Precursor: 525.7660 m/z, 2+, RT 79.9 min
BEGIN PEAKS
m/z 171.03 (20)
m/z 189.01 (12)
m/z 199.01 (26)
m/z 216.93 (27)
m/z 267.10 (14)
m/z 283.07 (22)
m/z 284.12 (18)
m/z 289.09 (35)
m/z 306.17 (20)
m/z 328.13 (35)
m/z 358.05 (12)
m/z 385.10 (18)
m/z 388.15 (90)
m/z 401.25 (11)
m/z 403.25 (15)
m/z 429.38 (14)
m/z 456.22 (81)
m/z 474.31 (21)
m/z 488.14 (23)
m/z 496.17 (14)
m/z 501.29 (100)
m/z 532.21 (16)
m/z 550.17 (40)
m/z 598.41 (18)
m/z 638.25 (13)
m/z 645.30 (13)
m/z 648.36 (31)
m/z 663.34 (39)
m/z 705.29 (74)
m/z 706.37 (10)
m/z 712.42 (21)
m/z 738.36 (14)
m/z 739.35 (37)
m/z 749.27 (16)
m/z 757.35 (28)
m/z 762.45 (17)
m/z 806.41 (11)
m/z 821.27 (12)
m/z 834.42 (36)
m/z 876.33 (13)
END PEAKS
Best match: DTEGFIVNR, probability 99%
Chemical formula: C45H71N13O16 | Calculated mass: 1049.5142 Da | Mass error: +3.1 ppm | Share of listed intensity explained: 60% | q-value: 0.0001 | Order taken from the database: D1-T2
Interpreted peaks:
BEGIN PEAKS
m/z 171.03 (20) [none]
m/z 189.01 (12) [a2]
m/z 199.01 (26) [b2-H2O]
m/z 216.93 (27) [b2]
m/z 267.10 (14) [none]
m/z 283.07 (22) [none]
m/z 284.12 (18) [none]
m/z 289.09 (35) [y2]
m/z 306.17 (20) [none]
m/z 328.13 (35) [b3-H2O]
m/z 358.05 (12) [none]
m/z 385.10 (18) [b4-H2O]
m/z 388.15 (90) [y3]
m/z 401.25 (11) [none]
m/z 403.25 (15) [b4]
m/z 429.38 (14) [none]
m/z 456.22 (81) [none]
m/z 474.31 (21) [none]
m/z 488.14 (23) [none]
m/z 496.17 (14) [none]
m/z 501.29 (100) [y4]
m/z 532.21 (16) [b5-H2O]
m/z 550.17 (40) [b5]
m/z 598.41 (18) [none]
m/z 638.25 (13) [none]
m/z 645.30 (13) [b6-H2O]
m/z 648.36 (31) [y5]
m/z 663.34 (39) [b6]
m/z 705.29 (74) [y6]
m/z 706.37 (10) [y6 iso1]
m/z 712.42 (21) [none]
m/z 738.36 (14) [none]
m/z 739.35 (37) [none]
m/z 749.27 (16) [none]
m/z 757.35 (28) [none]
m/z 762.45 (17) [b7]
m/z 806.41 (11) [none]
m/z 821.27 (12) [none]
m/z 834.42 (36) [y7]
m/z 876.33 (13) [b8]
END PEAKS

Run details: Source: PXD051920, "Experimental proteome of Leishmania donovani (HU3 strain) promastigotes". Taxonomy: Leishmania donovani. Peptides were generated by digestion with trypsin. Mass spectrometer: LTQ Orbitrap Velos. Fragments were measured at unit resolution, so match them within 0.5 m/z.